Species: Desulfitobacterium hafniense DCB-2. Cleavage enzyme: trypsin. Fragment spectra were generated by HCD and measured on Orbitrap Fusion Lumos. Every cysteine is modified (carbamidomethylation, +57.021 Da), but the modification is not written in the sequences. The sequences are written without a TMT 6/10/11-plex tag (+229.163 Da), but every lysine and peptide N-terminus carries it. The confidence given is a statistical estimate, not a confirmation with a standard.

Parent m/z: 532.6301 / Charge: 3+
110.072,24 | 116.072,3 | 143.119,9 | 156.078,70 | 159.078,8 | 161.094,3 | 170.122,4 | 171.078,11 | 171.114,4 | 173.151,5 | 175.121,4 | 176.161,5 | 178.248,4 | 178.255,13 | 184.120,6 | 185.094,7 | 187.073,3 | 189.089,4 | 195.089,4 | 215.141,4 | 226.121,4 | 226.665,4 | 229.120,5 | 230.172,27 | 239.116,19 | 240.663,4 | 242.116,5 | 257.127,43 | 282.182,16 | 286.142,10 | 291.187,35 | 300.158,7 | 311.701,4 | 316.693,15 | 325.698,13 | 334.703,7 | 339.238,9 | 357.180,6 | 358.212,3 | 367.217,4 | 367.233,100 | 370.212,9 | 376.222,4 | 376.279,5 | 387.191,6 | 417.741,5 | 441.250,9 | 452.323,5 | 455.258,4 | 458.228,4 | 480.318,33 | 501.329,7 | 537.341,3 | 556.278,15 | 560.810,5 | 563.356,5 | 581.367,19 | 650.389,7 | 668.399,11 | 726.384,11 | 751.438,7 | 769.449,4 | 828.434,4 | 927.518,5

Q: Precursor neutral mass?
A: Subtract 1.00728 from the m/z and multiply the result by 3: 1594.868 Da.

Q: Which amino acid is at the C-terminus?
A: Histidine [H].

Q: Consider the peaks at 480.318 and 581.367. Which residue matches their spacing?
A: A gap of 101.049 fits threonine (T), residue mass 101.048.

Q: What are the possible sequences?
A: HITSTTGLDALTH
Match probability: 99%

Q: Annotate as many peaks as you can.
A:
367.233: b1
156.078: y1
257.127: y2
291.187: b3²⁺
480.318: b2
230.172: tag ion
110.072: imm H
581.367: b3
239.116: y2-H2O
282.182: b3-H2O²⁺
556.278: y5
325.698: b4-H2O²⁺
668.399: b4
726.384: y7
171.078: int. TS-H2O
286.142: int. GLD
441.250: y4
339.238: a1
370.212: y3
143.119: int. GL-CO
159.078: int. TG
751.438: b5-H2O
300.158: int. LDA
650.389: b4-H2O
334.703: b4²⁺
357.180: int. GLDA
184.120: b1²⁺
387.191: int. TGLD
229.120: int. LD
452.323: a2
563.356: b3-H2O
927.518: b7
189.089: int. TS
455.258: b7-H2O²⁺
215.141: int. IT
769.449: b5
240.663: b2²⁺
376.222: b5-H2O²⁺
171.114: int. GL
187.073: int. DA
161.094: int. TS-CO

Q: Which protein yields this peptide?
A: Iron-containing alcohol dehydrogenase (Dhaf_2180, B8FSK3), residues 202 to 214.